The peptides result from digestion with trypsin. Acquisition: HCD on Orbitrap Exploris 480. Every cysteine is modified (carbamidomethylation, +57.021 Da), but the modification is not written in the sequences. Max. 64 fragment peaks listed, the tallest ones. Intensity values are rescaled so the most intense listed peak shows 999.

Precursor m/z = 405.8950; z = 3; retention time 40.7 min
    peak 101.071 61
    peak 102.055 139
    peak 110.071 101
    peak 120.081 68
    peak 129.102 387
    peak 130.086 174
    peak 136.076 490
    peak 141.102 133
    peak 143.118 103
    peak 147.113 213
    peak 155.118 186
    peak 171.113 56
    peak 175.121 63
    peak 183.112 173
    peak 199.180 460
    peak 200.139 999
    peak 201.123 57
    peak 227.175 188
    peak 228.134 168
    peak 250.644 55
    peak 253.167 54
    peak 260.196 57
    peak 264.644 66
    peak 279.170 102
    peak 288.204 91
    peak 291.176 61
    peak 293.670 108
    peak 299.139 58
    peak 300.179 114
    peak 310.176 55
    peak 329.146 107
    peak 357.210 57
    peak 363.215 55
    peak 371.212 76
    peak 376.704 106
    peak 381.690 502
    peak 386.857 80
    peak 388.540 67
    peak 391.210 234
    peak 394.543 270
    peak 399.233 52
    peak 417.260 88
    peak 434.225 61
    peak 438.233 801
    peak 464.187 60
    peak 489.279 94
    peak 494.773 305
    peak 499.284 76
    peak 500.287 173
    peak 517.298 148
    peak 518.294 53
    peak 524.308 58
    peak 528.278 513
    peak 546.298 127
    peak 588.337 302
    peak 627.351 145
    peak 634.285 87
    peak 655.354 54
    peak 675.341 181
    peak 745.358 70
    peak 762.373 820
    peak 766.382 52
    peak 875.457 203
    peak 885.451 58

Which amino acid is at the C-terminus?
The residue is lysine (K).

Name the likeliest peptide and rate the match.
NIILSEENRK [0.99]

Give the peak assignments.
imm(E) at 102.055; y1-H2O at 129.102; y1-NH3 at 130.086; y1 at 147.113; internal LS-H2O at 183.112; internal II-CO at 199.180; a2 at 200.139; internal LS at 201.123; internal II at 227.175; b2 at 228.134; y4-H2O^2 at 264.644; y6^2 at 381.690; y3 at 417.260; y7^2 at 438.233; y8^2 at 494.773; b5-NH3 at 524.308; y4 at 546.298; y5 at 675.341; y6 at 762.373; y7 at 875.457
Probable second peptide in the scan: LREEVAEQIK, 3+, precursor 405.56. Ions: y2 at 260.196; b3 at 399.233; y4 at 517.298; b4 at 528.278; y5 at 588.337